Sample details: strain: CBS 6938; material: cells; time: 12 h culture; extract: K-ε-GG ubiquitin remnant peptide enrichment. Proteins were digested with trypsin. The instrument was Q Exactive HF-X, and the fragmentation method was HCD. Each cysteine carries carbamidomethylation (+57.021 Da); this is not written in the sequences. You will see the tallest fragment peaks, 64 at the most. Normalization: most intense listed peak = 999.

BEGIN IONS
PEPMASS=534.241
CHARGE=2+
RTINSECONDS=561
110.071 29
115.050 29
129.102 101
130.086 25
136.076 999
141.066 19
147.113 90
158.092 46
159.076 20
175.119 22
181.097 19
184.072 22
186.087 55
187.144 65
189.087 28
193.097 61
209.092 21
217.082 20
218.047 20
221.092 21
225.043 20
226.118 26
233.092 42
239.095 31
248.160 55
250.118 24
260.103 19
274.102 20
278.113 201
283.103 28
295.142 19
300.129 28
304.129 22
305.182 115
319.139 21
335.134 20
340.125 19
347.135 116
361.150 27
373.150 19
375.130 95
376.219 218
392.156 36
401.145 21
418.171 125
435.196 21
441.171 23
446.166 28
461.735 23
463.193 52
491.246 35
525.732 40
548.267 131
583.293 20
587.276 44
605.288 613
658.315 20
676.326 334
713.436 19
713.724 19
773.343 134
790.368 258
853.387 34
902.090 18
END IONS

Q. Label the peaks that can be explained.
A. 147.113 y_1; 248.160 y_2; 305.182 y_3; 376.219 y_4; 491.246 y_5; 548.267 y_6; 605.288 y_7; 676.326 y_8; 790.368 y_9; 115.050 b_2; 278.113 b_3; 392.156 b_4; 463.193 b_5; 129.102 y_1-18; 130.086 y_1-17; 587.276 y_7-18; 658.315 y_8-18; 773.343 y_9-17; 260.103 b_3-18; 375.130 b_4-17; 446.166 b_5-17; 250.118 a_3; 435.196 a_5; 525.732 precursor-17^2; 141.066 int(GT-18); 158.092 int(NA-28); 159.076 int(GT); 186.087 int(NA); 193.097 int(GY-28); 221.092 int(GY); 300.129 int(NAGG); 335.134 int(GYN); 136.076 Y immonium

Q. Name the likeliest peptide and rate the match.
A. GGYNAGGDAGTK, 0.99

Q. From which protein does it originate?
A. Ps16 protein (A0A0F7SR68), residues 115 to 126.

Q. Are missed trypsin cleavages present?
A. No missed cleavages.

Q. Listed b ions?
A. b2, b3, b4 and b5.

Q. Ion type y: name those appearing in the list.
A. y1, y2, y3, y4, y5, y6, y7, y8 and y9.